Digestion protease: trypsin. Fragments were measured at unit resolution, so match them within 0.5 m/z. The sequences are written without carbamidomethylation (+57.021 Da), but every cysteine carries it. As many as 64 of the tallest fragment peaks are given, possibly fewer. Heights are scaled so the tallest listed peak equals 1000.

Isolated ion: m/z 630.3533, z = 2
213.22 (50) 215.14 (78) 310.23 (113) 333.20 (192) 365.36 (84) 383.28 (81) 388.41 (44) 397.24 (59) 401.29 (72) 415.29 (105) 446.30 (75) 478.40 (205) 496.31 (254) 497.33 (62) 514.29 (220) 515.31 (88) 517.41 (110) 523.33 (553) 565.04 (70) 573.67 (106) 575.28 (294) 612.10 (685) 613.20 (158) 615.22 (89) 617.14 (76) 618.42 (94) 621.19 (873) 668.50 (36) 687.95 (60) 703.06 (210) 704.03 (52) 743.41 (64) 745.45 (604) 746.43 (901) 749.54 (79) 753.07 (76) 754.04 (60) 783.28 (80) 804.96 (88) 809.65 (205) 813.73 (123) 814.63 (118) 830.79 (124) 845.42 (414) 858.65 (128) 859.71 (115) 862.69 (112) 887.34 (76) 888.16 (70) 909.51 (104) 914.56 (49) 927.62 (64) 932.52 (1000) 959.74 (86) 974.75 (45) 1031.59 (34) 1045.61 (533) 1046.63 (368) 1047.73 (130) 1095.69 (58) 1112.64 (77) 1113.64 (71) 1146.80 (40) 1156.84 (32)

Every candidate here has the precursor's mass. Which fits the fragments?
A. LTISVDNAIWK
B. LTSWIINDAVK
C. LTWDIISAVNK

The peptide is LTISVDNAIWK (A).

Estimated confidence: 99%
Assignments:
  215.14 b2
  310.23 b3-H2O
  333.20 y2
  397.24 b4-H2O
  415.29 b4
  446.30 y3
  496.31 b5-H2O
  514.29 b5
  515.31 b5 isotope
  517.41 y4
  523.33 y9++
  621.19 precursor-H2O++
  743.41 b7
  746.43 y6
  845.42 y7
  909.51 b9-H2O
  914.56 y8-H2O
  927.62 b9
  932.52 y8
  1045.61 y9
  1046.63 y9 isotope
  1095.69 b10-H2O
  1113.64 b10